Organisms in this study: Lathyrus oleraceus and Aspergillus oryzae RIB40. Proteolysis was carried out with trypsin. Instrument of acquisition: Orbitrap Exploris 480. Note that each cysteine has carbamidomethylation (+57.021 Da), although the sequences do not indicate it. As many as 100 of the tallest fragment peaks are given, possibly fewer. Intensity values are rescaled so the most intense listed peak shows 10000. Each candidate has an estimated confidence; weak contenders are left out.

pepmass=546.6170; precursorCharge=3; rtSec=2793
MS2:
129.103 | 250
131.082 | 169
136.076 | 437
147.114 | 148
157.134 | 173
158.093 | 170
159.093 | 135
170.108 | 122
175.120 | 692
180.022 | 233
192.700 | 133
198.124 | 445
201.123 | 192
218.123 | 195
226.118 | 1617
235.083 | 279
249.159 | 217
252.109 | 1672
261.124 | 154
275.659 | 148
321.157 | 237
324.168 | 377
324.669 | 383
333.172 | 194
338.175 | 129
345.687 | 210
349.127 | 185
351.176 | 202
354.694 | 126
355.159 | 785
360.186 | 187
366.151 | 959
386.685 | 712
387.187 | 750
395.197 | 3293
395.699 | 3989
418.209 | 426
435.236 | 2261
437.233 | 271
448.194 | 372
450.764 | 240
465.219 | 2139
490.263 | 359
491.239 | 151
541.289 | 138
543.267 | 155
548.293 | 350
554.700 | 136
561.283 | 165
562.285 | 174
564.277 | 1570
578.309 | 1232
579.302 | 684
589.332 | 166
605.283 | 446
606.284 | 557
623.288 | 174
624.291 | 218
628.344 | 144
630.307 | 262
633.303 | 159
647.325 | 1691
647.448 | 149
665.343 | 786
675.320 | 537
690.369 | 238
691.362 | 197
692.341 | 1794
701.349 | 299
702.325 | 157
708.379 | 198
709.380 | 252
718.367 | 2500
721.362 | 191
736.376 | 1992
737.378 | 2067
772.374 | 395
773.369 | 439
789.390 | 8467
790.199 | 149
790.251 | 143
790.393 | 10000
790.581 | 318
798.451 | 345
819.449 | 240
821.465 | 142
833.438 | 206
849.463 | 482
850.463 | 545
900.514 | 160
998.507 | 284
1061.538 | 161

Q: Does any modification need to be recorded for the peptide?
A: Negative.

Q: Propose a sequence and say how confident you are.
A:
#1 NHNVLSAIPQEPYR	99%

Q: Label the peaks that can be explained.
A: 136.076 [imm. Y] | 158.093 [y1-NH3] | 175.120 [y1] | 198.124 [PQ-CO internal] | 201.123 [LS internal] | 218.123 [y3 2+] | 226.118 [PQ internal] | 235.083 [b2-NH3] | 252.109 [b2] | 261.124 [PY internal] | 321.157 [y2-NH3] | 324.168 [b6-H2O 2+] | 333.172 [b6 2+] | 349.127 [b3-NH3] | 351.176 [HNV internal] | 355.159 [PQE internal] | 366.151 [b3] | 386.685 [y6-NH3 2+] | 395.197 [y6 2+] | 418.209 [y3-NH3] | 435.236 [y3] | 448.194 [b4-NH3] | 465.219 [b4] | 561.283 [b5-NH3] | 564.277 [y4] | 578.309 [b5] | 628.344 [y11-NH3 2+] | 647.325 [b6-H2O] | 665.343 [b6] | 675.320 [y5-NH3] | 692.341 [y5] | 708.379 [a7] | 718.367 [b7-H2O] | 736.376 [b7] | 772.374 [y6-NH3] | 789.390 [y6] | 821.465 [a8] | 849.463 [b8]